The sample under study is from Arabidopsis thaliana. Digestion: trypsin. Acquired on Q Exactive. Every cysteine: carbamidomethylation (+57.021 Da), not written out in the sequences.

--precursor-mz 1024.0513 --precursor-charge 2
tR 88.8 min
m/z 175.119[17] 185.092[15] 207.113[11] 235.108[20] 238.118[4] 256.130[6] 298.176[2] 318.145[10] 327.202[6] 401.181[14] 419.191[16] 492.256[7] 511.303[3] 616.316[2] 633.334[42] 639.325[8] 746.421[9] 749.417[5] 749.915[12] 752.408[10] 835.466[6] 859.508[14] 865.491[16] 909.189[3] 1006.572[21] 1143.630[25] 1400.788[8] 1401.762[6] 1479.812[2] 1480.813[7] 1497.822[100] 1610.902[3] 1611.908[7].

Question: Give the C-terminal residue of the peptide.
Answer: The residue is arginine (R).

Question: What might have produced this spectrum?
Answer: YATTLPSGIHFLIPFVDR
Probability correct: 0.99
Competing matches: none

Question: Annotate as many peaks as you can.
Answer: 175.12 y(1), 633.33 y(5), 746.42 y(6), 859.51 y(7), 1006.57 y(8), 1143.63 y(9), 1497.82 y(13), 749.42 y(13)(2+), 1610.90 y(14), 235.11 b(2), 616.32 y(5)-17, 1479.81 y(13)-18, 1480.81 y(13)-17, 318.15 b(3)-18, 419.19 b(4)-18, 207.11 a(2), 185.09 PS internal, 298.18 LPS internal, 492.26 PSGIH internal, 511.30 IHFL internal, 639.33 PSGIHF internal

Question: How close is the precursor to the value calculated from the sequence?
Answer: The m/z should be 1024.0542 in theory, so the error is -2.8 ppm.

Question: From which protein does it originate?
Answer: (thale cress) hypothetical protein (AT9943_LOCUS16861, A0A7G2F177), residues 80 to 97; it is shared, with other genes numbering 3.

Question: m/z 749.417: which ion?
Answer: m/z 749.417: y(13)(2+), the last 13 residues (PSGIHFLIPFVDR), charge 2+.